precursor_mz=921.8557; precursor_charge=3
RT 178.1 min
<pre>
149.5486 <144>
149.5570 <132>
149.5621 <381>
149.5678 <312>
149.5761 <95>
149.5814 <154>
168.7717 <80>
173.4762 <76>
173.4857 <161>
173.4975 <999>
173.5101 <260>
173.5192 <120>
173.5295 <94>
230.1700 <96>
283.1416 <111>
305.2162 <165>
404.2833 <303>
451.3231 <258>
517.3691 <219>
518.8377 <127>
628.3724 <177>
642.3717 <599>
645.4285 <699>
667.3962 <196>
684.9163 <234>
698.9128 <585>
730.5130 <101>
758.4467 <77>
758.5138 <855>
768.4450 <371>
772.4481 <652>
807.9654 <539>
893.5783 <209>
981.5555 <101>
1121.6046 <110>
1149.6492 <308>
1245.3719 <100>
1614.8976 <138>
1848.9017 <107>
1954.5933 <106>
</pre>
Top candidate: [TMTpro]-K[TMTpro]LGESC[Carbamidomethyl]IFAPANVTSEK[TMTpro], near certain
Modifications: a TMTpro tag on the N-terminus, a TMTpro tag on K1, carbamidomethylation on C6 and a TMTpro tag on K17 | Bonds covered: 9 of 16 | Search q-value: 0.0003 | Species: Mus musculus | Order taken from the database: K1-E4, S5-C6, P10-A11, N12-V13, S15-E16
Explained peaks: internal PAN at 283.1416, whole tag at 305.2162, y1 at 451.3231, b4^2+ at 518.8377, b6^2+ at 642.3717, y3 at 667.3962, b7^2+ at 698.9128, y4 at 768.4450, b8^2+ at 772.4481, b9^2+ at 807.9654, y6 at 981.5555, y8 at 1149.6492

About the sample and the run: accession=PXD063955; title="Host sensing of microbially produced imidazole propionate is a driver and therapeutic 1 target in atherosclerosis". Material from Mus musculus was analysed. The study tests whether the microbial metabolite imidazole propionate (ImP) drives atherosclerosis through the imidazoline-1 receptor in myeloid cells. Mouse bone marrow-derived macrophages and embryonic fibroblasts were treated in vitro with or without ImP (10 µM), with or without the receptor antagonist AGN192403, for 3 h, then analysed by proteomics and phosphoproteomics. Protein digestion was performed with trypsin. Instrument: Orbitrap Fusion, HCD.